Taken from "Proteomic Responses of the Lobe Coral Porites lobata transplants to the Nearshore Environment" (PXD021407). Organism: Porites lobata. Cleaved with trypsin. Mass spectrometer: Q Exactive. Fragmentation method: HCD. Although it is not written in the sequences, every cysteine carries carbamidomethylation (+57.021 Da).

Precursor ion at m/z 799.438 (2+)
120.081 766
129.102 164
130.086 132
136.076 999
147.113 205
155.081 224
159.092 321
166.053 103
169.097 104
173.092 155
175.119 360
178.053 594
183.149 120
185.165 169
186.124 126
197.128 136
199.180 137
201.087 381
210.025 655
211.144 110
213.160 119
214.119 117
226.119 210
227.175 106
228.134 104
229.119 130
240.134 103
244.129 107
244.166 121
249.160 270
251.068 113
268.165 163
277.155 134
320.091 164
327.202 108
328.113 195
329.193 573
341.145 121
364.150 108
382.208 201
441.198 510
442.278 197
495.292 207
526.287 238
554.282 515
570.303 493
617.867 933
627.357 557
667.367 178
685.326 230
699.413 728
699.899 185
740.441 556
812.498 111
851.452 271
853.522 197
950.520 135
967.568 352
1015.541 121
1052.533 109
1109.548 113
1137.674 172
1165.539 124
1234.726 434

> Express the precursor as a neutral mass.
1596.861 Da; that is (m/z − 1.00728) times 2.

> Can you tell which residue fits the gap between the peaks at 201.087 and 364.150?
With a residue mass of 163.063, tyrosine (Y) matches the gap of 163.063.

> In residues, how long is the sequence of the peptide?
It contains 15 residues.

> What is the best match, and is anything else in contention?
AEYPGINIIGQLPGR - 99%

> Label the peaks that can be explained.
175.119 [y1], 329.193 [y3], 442.278 [y4], 627.357 [y6], 740.441 [y7], 853.522 [y8], 967.568 [y9], 1137.674 [y11], 1234.726 [y12], 617.867 [y12++], 201.087 [b2], 364.150 [b3], 173.092 [a2], 268.165 [int PGI], 382.208 [int PGIN], 495.292 [int PGINI], 136.076 [imm(Y)]

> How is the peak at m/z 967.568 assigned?
The peak at m/z 967.568 belongs to y9, i.e. the last 9 residues (NIIGQLPGR), charge 1+.

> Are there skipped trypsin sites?
Count: 0.